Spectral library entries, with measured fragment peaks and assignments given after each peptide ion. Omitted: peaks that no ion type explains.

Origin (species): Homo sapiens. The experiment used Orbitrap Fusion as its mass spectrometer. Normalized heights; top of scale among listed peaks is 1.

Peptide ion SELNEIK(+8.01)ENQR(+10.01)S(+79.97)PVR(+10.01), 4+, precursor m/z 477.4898
"185.127","0.479" <y1>
"189.087","1.000" <a2>
"197.129","0.216" <internal-PV>
"217.082","0.418" <b2>
"226.081","0.102" <internal-NE-H2O>
"228.134","0.283" <internal-LN>
"244.093","0.231" <internal-NE>
"339.166","0.089" <internal-ELN-H2O>
"357.180","0.197" <internal-ELN>
"381.250","0.465" <y3>
"429.744","0.101" <y7-H3PO4++>
"450.271","0.086" <y4-H3PO4>
"494.269","0.322" <y8-H3PO4++>
"526.601","0.158" <y12+++>
"543.257","0.143" <y8++>
"562.320","0.533" <y9-H3PO4++>
"564.295","0.151" <y13+++>
"611.314","0.154" <y9++>
"618.865","0.509" <y10-H3PO4++>
"667.854","0.197" <y10++>
"683.387","0.507" <y11-H3PO4++>
"740.410","0.564" <y12-H3PO4++>
"789.396","0.112" <y12++>
Chance of being right: 99%

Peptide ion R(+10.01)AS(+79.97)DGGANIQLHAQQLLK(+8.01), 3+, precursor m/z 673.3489
"137.116","0.461" <y1-H2O>
"155.127","0.557" <y1>
"238.156","0.285" <b2>
"268.210","0.400" <y2>
"423.260","0.229" <y7++>
"607.284","0.235" <b7-H3PO4>
"634.228","0.194" <b6>
"640.696","0.749" <precursor-H3PO4+++>
"641.030","1.000" <precursor-H3PO4+++ isotope>
"708.456","0.331" <y6>
"721.332","0.364" <b8-H3PO4>
"770.391","0.460" <b15-H3PO4++>
"819.320","0.476" <b8>
"845.514","0.744" <y7>
"958.603","0.450" <y8>
"962.482","0.226" <b10-H3PO4>
"1075.571","0.271" <b11-H3PO4>
"1086.661","0.272" <y9>
Chance of being right: 99%

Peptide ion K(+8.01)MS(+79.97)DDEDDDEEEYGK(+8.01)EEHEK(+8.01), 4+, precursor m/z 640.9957
"136.075","0.202" <imm Y>
"137.116","0.467" <y1-H2O>
"155.127","0.158" <y1>
"194.138","0.088" <internal-GK(+8.01)>
"203.066","0.146" <internal-DD-CO>
"217.082","0.140" <internal-DE-CO>
"227.066","0.089" <internal-DE-H2O>
"231.061","0.317" <internal-DD>
"231.097","0.090" <internal-EE-CO>
"241.082","0.183" <internal-EE-H2O>
"245.077","0.276" <internal-DE>
"259.093","0.210" <internal-EE>
"266.159","0.208" <y2-H2O>
"268.157","1.000" <b2>
"284.170","0.217" <y2>
"337.179","0.084" <b3-H3PO4>
"346.088","0.084" <internal-DDD>
"348.642","0.084" <b6-H3PO4++>
"360.104","0.111" <internal-DDE>
"421.229","0.271" <y3>
"436.727","0.175" <y7++>
"452.206","0.154" <b4-H3PO4>
"518.258","0.395" <y8++>
"550.272","0.152" <y4>
"567.233","0.679" <b5-H3PO4>
"573.774","0.301" <y9-H2O++>
"582.780","0.264" <y9++>
"638.296","0.398" <y10-H2O++>
"647.301","0.519" <y10++>
"665.211","0.666" <b5>
"679.312","0.288" <y5>
"696.276","0.441" <b6-H3PO4>
"702.818","0.430" <y11-H2O++>
"711.823","0.467" <y11++>
"760.331","0.108" <y12-H2O++>
"769.336","0.561" <y12++>
"794.256","0.311" <b6>
"811.303","0.227" <b7-H3PO4>
"815.424","0.122" <y6>
"817.843","0.147" <y13-H2O++>
"826.849","0.460" <y13++>
"872.445","0.617" <y7>
"875.359","0.128" <y14-H2O++>
"884.363","0.306" <y14++>
"909.284","0.246" <b7>
"926.331","0.117" <b8-H3PO4>
"1024.314","0.107" <b8>
"1035.508","0.422" <y8>
"1164.549","0.168" <y9>
Chance of being right: 99%